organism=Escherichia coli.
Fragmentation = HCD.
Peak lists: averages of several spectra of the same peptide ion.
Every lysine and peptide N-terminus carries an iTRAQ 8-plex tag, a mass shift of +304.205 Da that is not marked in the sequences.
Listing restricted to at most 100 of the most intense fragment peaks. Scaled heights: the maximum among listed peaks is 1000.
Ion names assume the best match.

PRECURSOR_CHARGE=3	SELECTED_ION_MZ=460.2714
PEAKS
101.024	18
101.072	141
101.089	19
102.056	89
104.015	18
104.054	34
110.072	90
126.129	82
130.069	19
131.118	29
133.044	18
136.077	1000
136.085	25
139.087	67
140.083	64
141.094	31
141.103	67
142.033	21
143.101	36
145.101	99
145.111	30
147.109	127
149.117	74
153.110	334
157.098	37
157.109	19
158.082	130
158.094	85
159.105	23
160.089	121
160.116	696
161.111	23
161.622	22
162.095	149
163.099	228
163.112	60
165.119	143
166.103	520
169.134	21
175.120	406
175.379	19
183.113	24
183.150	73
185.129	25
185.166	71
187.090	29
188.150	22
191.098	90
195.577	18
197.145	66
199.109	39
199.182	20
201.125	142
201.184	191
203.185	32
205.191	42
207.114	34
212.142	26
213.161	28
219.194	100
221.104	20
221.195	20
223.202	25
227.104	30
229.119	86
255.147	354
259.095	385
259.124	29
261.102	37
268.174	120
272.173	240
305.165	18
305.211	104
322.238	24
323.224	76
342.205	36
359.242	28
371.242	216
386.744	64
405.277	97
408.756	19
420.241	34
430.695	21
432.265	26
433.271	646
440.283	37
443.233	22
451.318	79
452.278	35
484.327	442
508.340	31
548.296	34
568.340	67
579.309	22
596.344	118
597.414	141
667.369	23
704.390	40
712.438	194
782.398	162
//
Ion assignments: 175.120 y1+ +R; 272.173 y2+ +P; 371.242 y3+ +V; 484.327 y4+ +I; 597.414 y5+ +I; 712.438 y6+ +D; 433.271 b1+ +Q; 596.344 b2+ +Y; 667.369 b3+ +A; 782.398 b4+ +D; 157.109 y1-H2O+; 158.094 y1-NH3+; 255.147 y2-NH3+; 579.309 b2-NH3+; 405.277 a1+; 568.340 a2+; 185.166 internal-IV-CO; 201.125 internal-DI-CO; 213.161 internal-IV; 229.119 internal-DI; 342.205 internal-DII; 101.072 immonium Q; 136.077 immonium Y; 305.211 intact tag
Putative peptide: QYADIIVPR
Confidence in the match: 99%
Intensity explained: 46% | Protein: Uridine kinase (udk, P0A8F4) | Organism: Escherichia coli